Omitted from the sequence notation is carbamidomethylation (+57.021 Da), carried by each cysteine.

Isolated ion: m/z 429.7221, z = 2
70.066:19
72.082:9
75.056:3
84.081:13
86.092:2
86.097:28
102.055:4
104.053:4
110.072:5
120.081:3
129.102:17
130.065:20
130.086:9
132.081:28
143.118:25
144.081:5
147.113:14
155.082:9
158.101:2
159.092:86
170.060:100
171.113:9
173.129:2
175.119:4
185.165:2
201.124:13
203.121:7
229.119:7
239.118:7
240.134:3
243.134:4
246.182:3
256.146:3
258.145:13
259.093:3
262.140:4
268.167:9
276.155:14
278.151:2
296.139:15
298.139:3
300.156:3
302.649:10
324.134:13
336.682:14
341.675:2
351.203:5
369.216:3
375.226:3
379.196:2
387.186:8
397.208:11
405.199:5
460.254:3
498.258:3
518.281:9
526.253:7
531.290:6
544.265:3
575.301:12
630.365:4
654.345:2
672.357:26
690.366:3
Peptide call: WPGLEEK (confidence 99%)
PTMs: none
Formula: C40H59N9O12
Calculated mass: 857.4283 Da
Precursor error: +1.5 ppm
Organism: Echinococcus multilocularis
Precursor neutral mass: 857.430 Da
Assigned peaks:
70.066:19 <Imm-P>
72.082:9 <?>
75.056:3 <?>
84.081:13 <Imm-K-NH3>
86.092:2 <?>
86.097:28 <Imm-L/I>
102.055:4 <Imm-E>
104.053:4 <?>
110.072:5 <?>
120.081:3 <?>
129.102:17 <y1-H2O>
130.065:20 <?>
130.086:9 <y1-NH3>
132.081:28 <?>
143.118:25 <?>
144.081:5 <?>
147.113:14 <y1>
155.082:9 <?>
158.101:2 <?>
159.092:86 <Imm-W>
170.060:100 <?>
171.113:9 <?>
173.129:2 <?>
175.119:4 <?>
185.165:2 <?>
201.124:13 <?>
203.121:7 <?>
229.119:7 <?>
239.118:7 <?>
240.134:3 <?>
243.134:4 <?>
246.182:3 <?>
256.146:3 <a2>
258.145:13 <y2-H2O>
259.093:3 <?>
262.140:4 <?>
268.167:9 <int. PGL>
276.155:14 <y2>
278.151:2 <?>
296.139:15 <?>
298.139:3 <?>
300.156:3 <int. GLE>
302.649:10 <?>
324.134:13 <?>
336.682:14 <y6++>
341.675:2 <?>
351.203:5 <?>
369.216:3 <?>
375.226:3 <?>
379.196:2 <?>
387.186:8 <y3-H2O>
397.208:11 <int. PGLE>
405.199:5 <y3>
460.254:3 <?>
498.258:3 <?>
518.281:9 <y4>
526.253:7 <int. PGLEE>
531.290:6 <?>
544.265:3 <?>
575.301:12 <y5>
630.365:4 <?>
654.345:2 <y6-H2O>
672.357:26 <y6>
690.366:3 <?>

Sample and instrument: Sample from Echinococcus multilocularis. Recorded for this sample: material: metacestode vesicle tissue; method: nanoLC C18, Q Exactive, data-dependent label-free. The digesting enzyme was trypsin. The fragments were produced by HCD.